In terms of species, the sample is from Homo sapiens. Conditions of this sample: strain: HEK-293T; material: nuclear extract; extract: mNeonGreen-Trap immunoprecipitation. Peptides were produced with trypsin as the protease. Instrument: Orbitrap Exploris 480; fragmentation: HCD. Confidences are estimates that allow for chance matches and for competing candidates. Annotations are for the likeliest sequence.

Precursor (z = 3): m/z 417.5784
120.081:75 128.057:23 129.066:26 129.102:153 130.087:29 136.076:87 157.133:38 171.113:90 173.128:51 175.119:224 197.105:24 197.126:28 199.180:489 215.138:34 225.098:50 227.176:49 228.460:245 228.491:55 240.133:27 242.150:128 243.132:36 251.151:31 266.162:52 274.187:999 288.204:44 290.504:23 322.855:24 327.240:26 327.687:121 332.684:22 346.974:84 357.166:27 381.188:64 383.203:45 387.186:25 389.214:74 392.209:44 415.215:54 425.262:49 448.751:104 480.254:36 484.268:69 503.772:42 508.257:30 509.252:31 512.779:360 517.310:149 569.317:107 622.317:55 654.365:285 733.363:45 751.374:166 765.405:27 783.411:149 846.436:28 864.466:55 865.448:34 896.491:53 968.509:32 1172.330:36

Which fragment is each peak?
129.066  int(GA)
171.113  int(LG)
175.119  y1
199.180  a2
215.138  int(LE-28)
227.176  b2
242.150  int(LGA)
243.132  int(LE)
266.162  int(HK)
274.187  y2
327.687  y5(2+)
381.188  int(HKD)
383.203  y6-18(2+)
389.214  y3
392.209  y6(2+)
448.751  y7(2+)
480.254  int(HKDV)
484.268  y8(2+)
503.772  y9-18(2+)
512.779  y9(2+)
517.310  y4
569.317  y10(2+)
654.365  y5
765.405  y6-18
783.411  y6
896.491  y7

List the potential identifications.
LLGALEHKDVR [99%]

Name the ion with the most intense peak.
The peak at m/z 274.187 comes from y2, that is, the last 2 residues (VR), charge 1+.